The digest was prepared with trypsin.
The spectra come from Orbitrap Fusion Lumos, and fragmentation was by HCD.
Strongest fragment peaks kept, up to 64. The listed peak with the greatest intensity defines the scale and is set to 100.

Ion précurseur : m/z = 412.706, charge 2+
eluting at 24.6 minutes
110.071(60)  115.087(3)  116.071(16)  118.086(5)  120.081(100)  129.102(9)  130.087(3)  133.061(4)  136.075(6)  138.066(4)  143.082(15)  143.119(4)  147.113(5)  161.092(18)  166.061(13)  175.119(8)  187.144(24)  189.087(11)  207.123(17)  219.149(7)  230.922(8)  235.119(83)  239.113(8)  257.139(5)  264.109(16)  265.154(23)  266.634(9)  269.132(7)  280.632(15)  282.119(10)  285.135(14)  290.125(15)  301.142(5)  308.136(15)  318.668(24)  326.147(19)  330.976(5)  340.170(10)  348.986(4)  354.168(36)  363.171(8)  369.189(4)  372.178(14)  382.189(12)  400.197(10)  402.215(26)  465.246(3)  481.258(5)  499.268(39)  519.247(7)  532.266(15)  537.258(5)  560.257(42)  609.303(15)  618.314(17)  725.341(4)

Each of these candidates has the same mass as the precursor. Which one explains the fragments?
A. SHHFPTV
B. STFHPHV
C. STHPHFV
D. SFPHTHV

C, sequence STHPHFV. For the b and y ions, the match counts are 3 for A, 5 for B, 11 for C and 3 for D.

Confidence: 0.99
Identified fragments: 110.071 [Imm-H] | 118.086 [y1+] | 120.081 [Imm-F] | 161.092 [a2+] | 189.087 [b2+] | 207.123 [internal HP-CO] | 235.119 [internal HP] | 239.113 [internal TH] | 257.139 [internal HF-CO] | 265.154 [y2+] | 280.632 [b5++] | 285.135 [internal HF] | 308.136 [b3-H2O+] | 318.668 [y5++] | 326.147 [b3+] | 354.168 [b6++] | 369.189 [y6++] | 372.178 [internal HPH] | 382.189 [internal PHF] | 402.215 [y3+] | 481.258 [y4-H2O+] | 499.268 [y4+] | 519.247 [internal HPHF] | 532.266 [a5+] | 560.257 [b5+]